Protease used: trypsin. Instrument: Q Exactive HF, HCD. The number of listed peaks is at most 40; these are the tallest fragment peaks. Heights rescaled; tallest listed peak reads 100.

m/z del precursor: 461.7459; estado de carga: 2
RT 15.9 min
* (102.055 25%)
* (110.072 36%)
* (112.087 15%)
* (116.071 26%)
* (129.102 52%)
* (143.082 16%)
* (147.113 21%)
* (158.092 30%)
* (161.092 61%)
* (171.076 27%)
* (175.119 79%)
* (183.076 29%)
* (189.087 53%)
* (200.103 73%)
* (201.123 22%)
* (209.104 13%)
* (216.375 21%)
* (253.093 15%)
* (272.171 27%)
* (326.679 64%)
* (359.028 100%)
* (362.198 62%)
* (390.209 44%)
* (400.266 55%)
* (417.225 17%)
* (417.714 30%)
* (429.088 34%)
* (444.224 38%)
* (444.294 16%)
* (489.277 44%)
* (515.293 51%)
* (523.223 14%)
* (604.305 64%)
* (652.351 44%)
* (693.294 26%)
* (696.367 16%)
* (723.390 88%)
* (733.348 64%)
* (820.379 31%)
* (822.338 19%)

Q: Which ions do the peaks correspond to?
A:
y1 +R	175.119
y2 +P	272.171
y3 +K	400.266
y4 +D	515.293
y5 +H	652.351
y5²⁺	326.679
y6 +A	723.390
y6²⁺	362.198
b2 +AQ	200.103
b5 +AHD	523.223
y1-NH3	158.092
y7-H2O²⁺	417.225
y7-NH3²⁺	417.714
b2-NH3	183.076
int AH	209.104
int HD	253.093
Imm-H	110.072
Imm-R-NH3	112.087

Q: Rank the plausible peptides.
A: AQAHDKPR, probability 99%